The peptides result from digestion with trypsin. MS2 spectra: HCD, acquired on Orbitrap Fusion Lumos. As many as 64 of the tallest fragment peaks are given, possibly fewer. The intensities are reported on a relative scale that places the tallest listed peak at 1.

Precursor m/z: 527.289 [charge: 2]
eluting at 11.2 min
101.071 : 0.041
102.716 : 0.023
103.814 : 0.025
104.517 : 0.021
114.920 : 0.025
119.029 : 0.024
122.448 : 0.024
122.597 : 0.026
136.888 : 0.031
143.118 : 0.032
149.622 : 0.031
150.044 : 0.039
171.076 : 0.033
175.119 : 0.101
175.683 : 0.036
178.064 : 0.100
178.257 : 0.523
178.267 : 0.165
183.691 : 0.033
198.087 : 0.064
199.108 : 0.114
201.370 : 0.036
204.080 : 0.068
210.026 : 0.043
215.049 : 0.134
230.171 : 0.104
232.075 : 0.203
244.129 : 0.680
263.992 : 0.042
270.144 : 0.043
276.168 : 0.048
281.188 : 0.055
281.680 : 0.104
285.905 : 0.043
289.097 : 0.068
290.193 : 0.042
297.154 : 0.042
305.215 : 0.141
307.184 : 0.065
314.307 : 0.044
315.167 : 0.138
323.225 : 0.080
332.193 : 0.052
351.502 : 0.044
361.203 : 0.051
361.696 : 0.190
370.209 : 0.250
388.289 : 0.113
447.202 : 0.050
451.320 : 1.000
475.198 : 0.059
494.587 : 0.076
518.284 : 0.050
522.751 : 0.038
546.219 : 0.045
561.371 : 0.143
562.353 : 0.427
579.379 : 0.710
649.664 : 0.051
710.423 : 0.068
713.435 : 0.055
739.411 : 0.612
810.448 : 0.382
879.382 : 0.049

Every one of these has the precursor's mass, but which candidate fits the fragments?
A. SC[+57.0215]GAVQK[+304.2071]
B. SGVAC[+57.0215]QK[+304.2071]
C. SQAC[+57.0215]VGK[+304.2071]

B, peptide SGVAC[+57.0215]QK[+304.2071]. The number of matched b and y ions is 3 for A, 7 for B and 1 for C.

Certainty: strong
Labelled peaks: 451.320 is y1 | 579.379 is y2 | 739.411 is y3 | 810.448 is y4 | 244.129 is b3 | 315.167 is b4 | 475.198 is b5 | 561.371 is y2-H2O | 562.353 is y2-NH3 | 297.154 is b4-H2O | 447.202 is a5 | 518.284 is p-H2O^2 | 204.080 is internal AC[+57.0215]-CO | 232.075 is internal AC[+57.0215] | 289.097 is internal C[+57.0215]Q | 101.071 is imm. Q | 305.215 is tag ion